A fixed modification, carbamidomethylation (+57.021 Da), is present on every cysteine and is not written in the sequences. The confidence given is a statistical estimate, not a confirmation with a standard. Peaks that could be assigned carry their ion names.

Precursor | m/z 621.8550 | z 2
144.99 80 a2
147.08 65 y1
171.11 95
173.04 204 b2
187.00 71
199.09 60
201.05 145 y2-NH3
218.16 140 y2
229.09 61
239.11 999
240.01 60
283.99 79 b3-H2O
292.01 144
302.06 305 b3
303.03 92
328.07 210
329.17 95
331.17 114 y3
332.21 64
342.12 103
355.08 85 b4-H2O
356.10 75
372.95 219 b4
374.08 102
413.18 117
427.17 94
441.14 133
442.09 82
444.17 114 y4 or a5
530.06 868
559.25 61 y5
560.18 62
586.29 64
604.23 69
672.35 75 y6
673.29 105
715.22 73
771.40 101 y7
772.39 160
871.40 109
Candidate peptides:
* DGEAVVLDIIAK | 99%
Mods: none
Molecular formula: C55H95N13O19
Mass error: +7.0 ppm
Cleavages seen: 9 of 11
Precursor neutral mass: 1241.695 Da
Residues the ladder does not order: D1-G2, D8-I9

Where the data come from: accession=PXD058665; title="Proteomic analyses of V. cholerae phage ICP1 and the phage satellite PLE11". The study's record names Vibrio cholerae O1 biovar El Tor str. N16961 and Vibrio phage ICP1_2006_E. Sample details: strain: ICP1_2006_Dha_E deltaCRISPR deltacas2-3; material: purified ICP1 virions; genotype: PLE-negative host; treatment: infection with ICP1_2006_Dha_E deltaCRISPR deltacas2-3 at MOI 2.5. Proteins were proteolysed with trypsin. Tandem mass spectra were obtained on Orbitrap Fusion Lumos by means of HCD fragmentation. Fragments were measured at unit resolution, so match them within 0.5 m/z.